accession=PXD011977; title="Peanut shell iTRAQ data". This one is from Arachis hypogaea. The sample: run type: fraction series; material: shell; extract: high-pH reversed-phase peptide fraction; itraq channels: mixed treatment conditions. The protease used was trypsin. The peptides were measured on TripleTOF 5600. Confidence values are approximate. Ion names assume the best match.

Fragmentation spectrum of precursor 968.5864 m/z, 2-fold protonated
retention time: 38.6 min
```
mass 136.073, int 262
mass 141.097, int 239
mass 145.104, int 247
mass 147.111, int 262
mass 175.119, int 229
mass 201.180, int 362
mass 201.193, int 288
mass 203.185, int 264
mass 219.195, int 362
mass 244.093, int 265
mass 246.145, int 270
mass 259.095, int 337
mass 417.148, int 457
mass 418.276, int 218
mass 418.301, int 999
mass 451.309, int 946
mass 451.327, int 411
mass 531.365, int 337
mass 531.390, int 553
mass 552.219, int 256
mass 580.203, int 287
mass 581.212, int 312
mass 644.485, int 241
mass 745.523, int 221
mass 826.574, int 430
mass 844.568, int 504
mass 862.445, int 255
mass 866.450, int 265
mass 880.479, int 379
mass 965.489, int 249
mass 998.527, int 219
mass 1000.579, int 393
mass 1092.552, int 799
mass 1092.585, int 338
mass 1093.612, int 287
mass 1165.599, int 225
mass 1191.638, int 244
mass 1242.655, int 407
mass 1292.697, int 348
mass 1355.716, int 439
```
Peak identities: 451.309: y1; 880.479: y4; 1092.552: y6; 1191.638: y7; 1292.697: y8; 418.301: b1; 531.390: b2; 745.523: b4; 844.568: b5; 826.574: b5-H2O
Putative peptide: (+304.21)-LILTVPDQWDK(+304.21) (very high)
Mods: an iTRAQ 8-plex tag on the N-terminus and an iTRAQ 8-plex tag on K11 | Formula: C76[13C]14H146N20[15N]2O24 | Explained intensity: 38%